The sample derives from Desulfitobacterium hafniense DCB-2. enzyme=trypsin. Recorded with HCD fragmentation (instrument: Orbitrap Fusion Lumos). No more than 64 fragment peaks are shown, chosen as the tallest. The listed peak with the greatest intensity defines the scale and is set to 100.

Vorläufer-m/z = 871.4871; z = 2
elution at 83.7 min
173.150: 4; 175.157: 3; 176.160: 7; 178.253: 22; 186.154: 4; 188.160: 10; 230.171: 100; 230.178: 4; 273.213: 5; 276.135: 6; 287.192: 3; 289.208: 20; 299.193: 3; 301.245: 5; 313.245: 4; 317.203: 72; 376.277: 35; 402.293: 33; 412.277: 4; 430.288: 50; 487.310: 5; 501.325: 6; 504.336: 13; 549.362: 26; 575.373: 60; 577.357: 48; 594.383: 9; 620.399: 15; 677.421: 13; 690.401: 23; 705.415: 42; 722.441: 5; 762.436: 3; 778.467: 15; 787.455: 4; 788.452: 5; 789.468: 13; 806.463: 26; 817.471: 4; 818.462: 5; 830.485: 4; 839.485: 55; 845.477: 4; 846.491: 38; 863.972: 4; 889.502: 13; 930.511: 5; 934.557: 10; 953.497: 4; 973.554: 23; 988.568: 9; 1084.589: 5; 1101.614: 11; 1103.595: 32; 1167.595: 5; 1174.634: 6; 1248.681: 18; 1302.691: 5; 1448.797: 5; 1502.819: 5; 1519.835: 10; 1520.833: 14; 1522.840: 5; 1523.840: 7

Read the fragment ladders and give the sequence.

A precursor at m/z 871.4871 with charge 2+ means a neutral mass of 1740.960 Da.

y fragments, read from the C-terminus, starting with one water and one proton (19.018):
y1 376.277: +357.259 = K(+229.16)
y2 504.336: +128.059 = Q
y3 575.373: +71.037 = A
y4 690.401: +115.028 = D
y5 789.468: +99.067 = V
Delta (MH+ - last y): 952.50 = unidentified residues

b ions: N-terminus first, starting mass one proton (1.007):
b1 317.203: +316.196 = S with the terminal +229.16
b2 430.288: +113.085 = L/I
b3 577.357: +147.069 = F
b4 705.415: +128.058 = Q
b5 806.463: +101.048 = T
b6 953.497: +147.034 = M(+15.99)
b8 1167.595: +214.098 = a gap that may be D + V (this step gives no order)
The gap from the last b ion to the whole peptide (MH+, less water) is 556.36, which corresponds to unidentified residues

matched_peptide = (+229.16)-SIFQTM(+15.99)VDAQK(+229.16); calculated_mass = 1740.949 Da. The mass differences alone cannot distinguish L from I.

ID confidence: 0.99
Annotated peaks: 230.171 -> intact tag, 276.135 -> internal-FQ, 289.208 -> a1, 317.203 -> b1, 376.277 -> y1, 402.293 -> a2, 412.277 -> b2-H2O, 430.288 -> b2, 487.310 -> y2-NH3, 504.336 -> y2, 549.362 -> a3, 575.373 -> y3, 577.357 -> b3, 677.421 -> a4, 690.401 -> y4, 705.415 -> b4, 778.467 -> a5, 788.452 -> b5-H2O, 789.468 -> y5, 806.463 -> b5, 839.485 -> parent-CH4SO++, 889.502 -> b6-CH4SO, 953.497 -> b6, 973.554 -> y7-CH4SO, 988.568 -> b7-CH4SO, 1101.614 -> y8-CH4SO, 1103.595 -> b8-CH4SO, 1167.595 -> b8, 1174.634 -> b9-CH4SO, 1248.681 -> y9-CH4SO, 1302.691 -> b10-CH4SO